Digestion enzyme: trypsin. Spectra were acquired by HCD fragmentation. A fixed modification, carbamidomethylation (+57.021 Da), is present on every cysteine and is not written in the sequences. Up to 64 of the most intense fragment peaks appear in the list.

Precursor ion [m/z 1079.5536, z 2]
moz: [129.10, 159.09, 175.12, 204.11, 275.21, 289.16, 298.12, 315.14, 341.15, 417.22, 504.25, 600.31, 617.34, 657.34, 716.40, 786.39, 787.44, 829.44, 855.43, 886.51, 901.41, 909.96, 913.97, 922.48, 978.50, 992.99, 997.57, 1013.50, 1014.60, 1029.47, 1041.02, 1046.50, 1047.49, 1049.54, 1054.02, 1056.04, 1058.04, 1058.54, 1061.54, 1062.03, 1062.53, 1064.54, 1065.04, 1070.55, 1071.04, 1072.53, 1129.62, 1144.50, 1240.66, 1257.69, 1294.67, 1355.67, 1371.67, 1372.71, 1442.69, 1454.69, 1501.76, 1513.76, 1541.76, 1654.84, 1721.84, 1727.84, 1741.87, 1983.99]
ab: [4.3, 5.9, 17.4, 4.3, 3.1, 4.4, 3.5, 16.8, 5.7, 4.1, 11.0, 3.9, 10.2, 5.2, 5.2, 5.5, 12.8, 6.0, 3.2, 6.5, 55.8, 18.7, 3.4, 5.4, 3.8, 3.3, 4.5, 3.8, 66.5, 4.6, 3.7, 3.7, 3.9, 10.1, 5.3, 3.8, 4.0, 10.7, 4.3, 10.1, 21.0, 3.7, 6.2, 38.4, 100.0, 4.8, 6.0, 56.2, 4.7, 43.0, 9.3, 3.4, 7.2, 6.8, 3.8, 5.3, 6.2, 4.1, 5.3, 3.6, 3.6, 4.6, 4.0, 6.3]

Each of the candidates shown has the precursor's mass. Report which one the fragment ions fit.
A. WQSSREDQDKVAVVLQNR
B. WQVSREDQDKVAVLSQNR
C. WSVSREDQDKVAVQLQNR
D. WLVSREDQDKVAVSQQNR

Option B.

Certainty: very high, 99%
Peak identities: 1071.04 = precursor-NH3++, 1014.60 = y(9), 1144.50 = b(9), 901.41 = b(7), 1257.69 = y(11), 1070.55 = precursor-H2O++, 175.12 = y(1), 315.14 = b(2), 787.44 = y(7), 504.25 = y(4), 617.34 = y(5), 1371.67 = b(11), 1372.71 = y(12), 886.51 = y(8), 1983.99 = b(17), 1501.76 = y(13), 829.44 = y(14)++, 1129.62 = y(10), 159.09 = W immonium, 786.39 = b(6), 922.48 = y(16)++, 1541.76 = b(13), 657.34 = b(5), 716.40 = y(6), 1240.66 = y(11)-NH3, 1029.47 = b(8), 997.57 = y(9)-NH3, 289.16 = y(2), 417.22 = y(3), 1741.87 = b(15), 600.31 = y(5)-NH3, 1442.69 = b(12), 1654.84 = b(14), 298.12 = b(2)-NH3, 913.97 = y(16)-NH3++